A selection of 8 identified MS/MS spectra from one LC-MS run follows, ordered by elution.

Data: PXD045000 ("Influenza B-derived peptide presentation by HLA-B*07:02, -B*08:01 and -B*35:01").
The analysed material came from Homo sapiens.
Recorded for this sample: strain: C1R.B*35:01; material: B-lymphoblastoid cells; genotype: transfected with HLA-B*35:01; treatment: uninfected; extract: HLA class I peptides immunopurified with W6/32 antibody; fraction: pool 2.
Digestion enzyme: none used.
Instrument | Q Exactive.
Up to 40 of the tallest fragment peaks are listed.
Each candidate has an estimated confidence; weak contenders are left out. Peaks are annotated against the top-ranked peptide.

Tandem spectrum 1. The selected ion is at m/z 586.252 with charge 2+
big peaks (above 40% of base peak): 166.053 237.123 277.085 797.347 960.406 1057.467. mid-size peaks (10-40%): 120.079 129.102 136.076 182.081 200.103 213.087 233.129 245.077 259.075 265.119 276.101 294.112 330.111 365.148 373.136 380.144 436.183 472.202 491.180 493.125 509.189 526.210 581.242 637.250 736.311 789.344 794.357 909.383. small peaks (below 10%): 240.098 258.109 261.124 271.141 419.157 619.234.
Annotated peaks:
imm Y	136.076
y1	166.053
int(AQ)	200.103
a2	237.123
int(EQ-H2O)	240.098
int(DE)	245.077
int(EQ)	258.109
b2	265.119
int(AAQ)	271.141
y2-H2O	276.101
y2-NH3	277.085
y2	294.112
y3	365.148
int(DEQ)	373.136
b3	380.144
y4-NH3	419.157
y4	436.183
int(DEQV)	472.202
b4-H2O	491.180
b4	509.189
b5-H2O	619.234
b5	637.250
b6	736.311
b7-H2O	789.344
Candidates:
1. TYDEQVAAQM[+15.9949] [very strong]
Chemical formula: C48H74N12O20S | Calculated mass: 1170.4863 Da | Bonds covered: 8 of 9 | Stretches of unproven order: T1-Y2

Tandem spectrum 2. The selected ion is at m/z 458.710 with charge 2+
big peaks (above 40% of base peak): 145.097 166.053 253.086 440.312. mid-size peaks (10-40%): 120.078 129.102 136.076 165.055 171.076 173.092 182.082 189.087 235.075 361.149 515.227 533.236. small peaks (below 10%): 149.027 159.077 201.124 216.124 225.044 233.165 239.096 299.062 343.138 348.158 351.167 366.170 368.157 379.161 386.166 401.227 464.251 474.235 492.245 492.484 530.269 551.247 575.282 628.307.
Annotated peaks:
a2	145.097
int(AS)	159.077
y1	166.053
b2	173.092
y2-CH4SO	189.087
int(LS)	201.124
y2-H2O	235.075
y2	253.086
y3-H2O	348.158
y3	366.170
int(SGSF)	379.161
b5-H2O	386.166
b6-H2O	533.236
b6	551.247
Candidates:
1. TASGSFLSM[+15.9949] [very strong]
Chemical formula: C38H61N9O15S | Calculated mass: 915.4008 Da | Bonds covered: 4 of 8 | Stretches of unproven order: T1-A2, S3-F6

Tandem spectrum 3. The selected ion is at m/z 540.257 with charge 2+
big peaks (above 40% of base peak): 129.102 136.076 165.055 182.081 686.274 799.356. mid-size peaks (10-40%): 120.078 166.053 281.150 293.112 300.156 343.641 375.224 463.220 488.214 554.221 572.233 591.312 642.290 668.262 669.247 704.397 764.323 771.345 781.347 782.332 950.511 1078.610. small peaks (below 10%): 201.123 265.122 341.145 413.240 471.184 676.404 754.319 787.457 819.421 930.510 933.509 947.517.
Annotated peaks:
imm Y	136.076
y1	182.081
y2	281.150
b6-H2O	554.221
b6	572.233
b7-H2O	668.262
b7-NH3	669.247
b7	686.274
b8-H2O	781.347
b8-NH3	782.332
b8	799.356
Candidates:
1. SPDGSQNLVY [strong]
Chemical formula: C46H70N12O18 | Calculated mass: 1078.4931 Da | Bonds covered: 4 of 9 | Stretches of unproven order: S1-Q6
Looks chimeric with: KYDLAIKDL [z=2] - y3 375.224, b5 591.312, b6 704.397, y7 787.457, b8 947.517

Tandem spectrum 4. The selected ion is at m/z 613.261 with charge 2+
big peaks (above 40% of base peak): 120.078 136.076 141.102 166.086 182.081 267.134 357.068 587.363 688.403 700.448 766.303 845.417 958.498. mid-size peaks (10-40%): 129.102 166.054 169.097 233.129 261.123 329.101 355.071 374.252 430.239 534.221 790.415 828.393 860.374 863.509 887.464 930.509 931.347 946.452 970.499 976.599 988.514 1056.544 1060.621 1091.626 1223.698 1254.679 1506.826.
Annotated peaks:
imm Y	136.076
y1	182.081
a2	233.129
b2	261.123
b5	534.221
b7-H2O	766.303
b8	931.347
Candidates:
1. YPESGYSM[+15.9949]LY [strong]
Chemical formula: C56H76N10O19S | Calculated mass: 1224.5009 Da | Bonds covered: 4 of 9 | Stretches of unproven order: Y1-P2, E3-G5, Y6-M8

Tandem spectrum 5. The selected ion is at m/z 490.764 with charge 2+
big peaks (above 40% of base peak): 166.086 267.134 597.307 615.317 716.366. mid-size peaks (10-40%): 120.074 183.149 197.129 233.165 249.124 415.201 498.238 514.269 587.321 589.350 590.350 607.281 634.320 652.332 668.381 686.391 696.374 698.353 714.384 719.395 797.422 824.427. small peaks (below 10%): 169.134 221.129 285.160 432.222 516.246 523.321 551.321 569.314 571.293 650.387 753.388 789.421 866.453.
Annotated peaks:
y1	166.086
a2	169.134
b2	197.129
y2-H2O	249.124
y2	267.134
int(PLGM[+15.9949])	415.201
b5	514.269
int(PLGM[+15.9949]T)	516.246
b6-CH4SO	551.321
a6	587.321
b6-H2O	597.307
b6	615.317
b7-CH4SO	650.387
a7	686.391
b7-H2O	696.374
b7	714.384
b8-H2O	797.422
Candidates:
1. VPLGM[+15.9949]TVTF [very strong]
Chemical formula: C45H73N9O13S | Calculated mass: 979.5049 Da | Bonds covered: 5 of 8 | Stretches of unproven order: V1-P2, L3-M5

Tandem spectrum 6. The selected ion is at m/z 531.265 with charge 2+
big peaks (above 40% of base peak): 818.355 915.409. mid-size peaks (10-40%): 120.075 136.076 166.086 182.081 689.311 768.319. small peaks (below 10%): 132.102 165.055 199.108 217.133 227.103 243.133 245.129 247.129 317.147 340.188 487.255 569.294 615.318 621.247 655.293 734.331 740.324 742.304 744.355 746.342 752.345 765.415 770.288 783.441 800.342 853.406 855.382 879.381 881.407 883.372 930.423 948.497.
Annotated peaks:
y1	132.102
a2	217.133
b2	245.129
y2	247.129
b4	487.255
b5	615.318
b6	744.355
b8	930.423
Candidates:
1. FPLEQEADL [strong]
Chemical formula: C48H72N10O17 | Calculated mass: 1060.5077 Da | Bonds covered: 6 of 8 | Stretches of unproven order: F1-P2, L3-E4

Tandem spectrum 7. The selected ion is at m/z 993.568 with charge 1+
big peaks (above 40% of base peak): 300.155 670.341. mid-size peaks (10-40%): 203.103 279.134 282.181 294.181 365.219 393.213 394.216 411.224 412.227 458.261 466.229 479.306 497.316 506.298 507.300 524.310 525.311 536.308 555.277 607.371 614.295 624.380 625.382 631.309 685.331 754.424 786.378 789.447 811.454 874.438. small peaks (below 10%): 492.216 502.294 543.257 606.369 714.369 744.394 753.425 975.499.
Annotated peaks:
y5	458.261
b5	536.308
y6-H2O	555.277
y7	670.341
b8	789.447
Candidates:
1. LPIPDPGVSV [strong]
Chemical formula: C46H76N10O14 | Calculated mass: 992.5542 Da | Bonds covered: 3 of 9 | Stretches of unproven order: L1-I3, P4-D5, P6-V8, S9-V10

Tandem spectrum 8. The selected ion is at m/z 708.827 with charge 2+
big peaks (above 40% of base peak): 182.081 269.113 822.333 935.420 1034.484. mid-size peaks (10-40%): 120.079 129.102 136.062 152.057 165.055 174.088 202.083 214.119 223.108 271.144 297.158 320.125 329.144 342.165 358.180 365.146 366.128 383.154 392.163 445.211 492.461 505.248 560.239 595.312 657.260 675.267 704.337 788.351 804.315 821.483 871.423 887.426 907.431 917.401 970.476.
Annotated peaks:
imm F	120.079
int(NS-CO)	174.088
y1	182.081
int(NS)	202.083
int(VN)	214.119
y2	269.113
int(PM[+15.9949]I)	358.180
y3-H2O	365.146
y3-NH3	366.128
y3	383.154
b3	392.163
int(PM[+15.9949]IS)	445.211
b4	505.248
int(PM[+15.9949]ISD)	560.239
y5	595.312
int(PM[+15.9949]ISDD)	675.267
b7-H2O	804.315
b7	822.333
b8-CH4SO	871.423
b8-H2O	917.401
b8	935.420
b9	1034.484
Candidates:
1. FPM[+15.9949]ISDDLVNSY [very strong]
Chemical formula: C63H93N13O22S | Calculated mass: 1415.6279 Da | Bonds covered: 7 of 11 | Stretches of unproven order: F1-M3, S5-D7